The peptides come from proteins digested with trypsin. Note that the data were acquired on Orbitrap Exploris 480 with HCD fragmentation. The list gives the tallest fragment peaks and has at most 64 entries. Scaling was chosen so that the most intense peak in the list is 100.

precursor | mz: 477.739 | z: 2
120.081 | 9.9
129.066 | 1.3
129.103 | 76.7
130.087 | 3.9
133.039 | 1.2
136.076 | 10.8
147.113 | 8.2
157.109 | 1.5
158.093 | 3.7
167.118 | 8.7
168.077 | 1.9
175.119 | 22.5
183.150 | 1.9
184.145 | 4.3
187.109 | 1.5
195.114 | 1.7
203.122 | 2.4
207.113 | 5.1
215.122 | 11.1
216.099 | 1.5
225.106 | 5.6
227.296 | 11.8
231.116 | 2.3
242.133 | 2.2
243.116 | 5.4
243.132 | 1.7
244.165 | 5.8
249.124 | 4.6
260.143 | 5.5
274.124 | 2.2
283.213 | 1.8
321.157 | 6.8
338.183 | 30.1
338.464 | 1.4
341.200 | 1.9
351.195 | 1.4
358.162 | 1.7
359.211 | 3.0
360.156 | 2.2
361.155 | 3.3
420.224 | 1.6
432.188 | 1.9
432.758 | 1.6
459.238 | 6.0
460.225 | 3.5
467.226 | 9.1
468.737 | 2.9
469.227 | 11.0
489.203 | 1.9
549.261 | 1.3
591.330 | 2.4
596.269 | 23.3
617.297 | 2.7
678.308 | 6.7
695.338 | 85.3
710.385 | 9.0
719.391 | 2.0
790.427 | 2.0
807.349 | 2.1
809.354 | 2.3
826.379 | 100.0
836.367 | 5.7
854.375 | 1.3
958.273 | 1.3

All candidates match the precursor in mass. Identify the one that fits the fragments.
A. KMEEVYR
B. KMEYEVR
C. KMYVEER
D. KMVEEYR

Candidate D. Matched b and y ions stand at 6 for A, 4 for B, 4 for C and 9 for D.

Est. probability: 0.99
What each peak is:
175.119 → y1 +R
338.183 → y2 +Y
467.226 → y3 +E
596.269 → y4 +E
695.338 → y5 +V
826.379 → y6 +M
260.143 → b2 +KM
359.211 → b3 +V
617.297 → b5 +EE
157.109 → y1-H2O
158.093 → y1-NH3
321.157 → y2-NH3
678.308 → y5-NH3
809.354 → y6-NH3
242.133 → b2-H2O
243.116 → b2-NH3
341.200 → b3-H2O
468.737 → precursor-H2O 2+
469.227 → precursor-NH3 2+
203.122 → internal-MV-CO
231.116 → internal-MV
358.162 → internal-VEE
489.203 → internal-MVEE
136.076 → Y immonium